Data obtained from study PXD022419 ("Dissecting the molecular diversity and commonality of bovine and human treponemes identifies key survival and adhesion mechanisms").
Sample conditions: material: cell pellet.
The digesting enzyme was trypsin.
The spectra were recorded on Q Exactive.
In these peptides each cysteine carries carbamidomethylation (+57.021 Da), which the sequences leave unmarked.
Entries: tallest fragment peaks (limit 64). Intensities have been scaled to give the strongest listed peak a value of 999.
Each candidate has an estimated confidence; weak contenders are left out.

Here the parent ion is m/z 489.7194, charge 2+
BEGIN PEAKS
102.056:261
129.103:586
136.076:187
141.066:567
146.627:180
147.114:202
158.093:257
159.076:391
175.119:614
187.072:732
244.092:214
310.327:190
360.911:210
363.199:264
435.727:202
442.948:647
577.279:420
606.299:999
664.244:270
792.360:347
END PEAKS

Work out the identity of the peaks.
175.119 is y1 +R | 363.199 is y3 +TS | 606.299 is y5 +GW | 792.360 is y7 +GE | 187.072 is b2 +AD | 244.092 is b3 +G | 158.093 is y1-NH3 | 159.076 is a2 | 102.056 is imm(E)

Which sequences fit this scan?
ADGEGWTSR (prob. 98%)